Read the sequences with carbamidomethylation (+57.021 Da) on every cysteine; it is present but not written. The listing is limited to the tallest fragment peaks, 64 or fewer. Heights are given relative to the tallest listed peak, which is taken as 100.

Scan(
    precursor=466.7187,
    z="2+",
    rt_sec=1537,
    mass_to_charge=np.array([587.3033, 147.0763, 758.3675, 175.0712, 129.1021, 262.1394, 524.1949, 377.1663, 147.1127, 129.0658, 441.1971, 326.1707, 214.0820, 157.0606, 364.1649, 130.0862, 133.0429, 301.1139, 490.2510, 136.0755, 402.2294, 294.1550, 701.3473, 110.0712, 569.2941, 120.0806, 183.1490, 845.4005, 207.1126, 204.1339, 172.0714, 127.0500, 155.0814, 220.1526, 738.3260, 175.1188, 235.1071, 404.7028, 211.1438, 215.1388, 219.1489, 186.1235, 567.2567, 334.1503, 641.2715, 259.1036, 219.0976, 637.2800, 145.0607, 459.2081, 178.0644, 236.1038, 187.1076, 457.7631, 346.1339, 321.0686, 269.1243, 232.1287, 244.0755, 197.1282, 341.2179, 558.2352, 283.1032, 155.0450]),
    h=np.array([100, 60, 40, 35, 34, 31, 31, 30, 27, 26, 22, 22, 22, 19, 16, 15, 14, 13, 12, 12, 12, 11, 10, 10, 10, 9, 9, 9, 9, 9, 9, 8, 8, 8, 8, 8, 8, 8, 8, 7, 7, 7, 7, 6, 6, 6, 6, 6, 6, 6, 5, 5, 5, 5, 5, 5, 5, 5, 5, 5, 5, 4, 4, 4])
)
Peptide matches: {"SSGNPLN[+0.9840]DK": "99%"}
Elemental formula: C37H61N11O17
Calculated mass: 931.4247 Da
Error: -2.0 ppm
Explained intensity: 64%
Backbone bonds with an ion: 8 of 8
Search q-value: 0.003
Taxon: Bos taurus
Fragment ions: 127.05 is internal-SG-H2O, 129.10 is y1-H2O, 130.09 is y1-NH3, 145.06 is internal-SG, 147.08 is a2, 147.11 is y1, 157.06 is b2-H2O, 172.07 is internal-GN, 175.07 is b2, 183.15 is internal-PL-CO, 211.14 is internal-PL, 214.08 is b3-H2O, 259.10 is internal-SGN, 262.14 is y2, 269.12 is internal-GNP, 294.16 is y5++, 326.17 is internal-PLN[+0.9840], 346.13 is b4, 377.17 is y3, 441.20 is internal-PLN[+0.9840]D, 490.25 is y4, 569.29 is y5-H2O, 587.30 is y5, 701.35 is y6, 758.37 is y7, 845.40 is y8

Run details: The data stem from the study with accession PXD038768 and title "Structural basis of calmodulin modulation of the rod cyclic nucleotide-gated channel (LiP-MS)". This sample is of Bos taurus origin. Digest: trypsin. These are HCD spectra acquired on Orbitrap Exploris 480.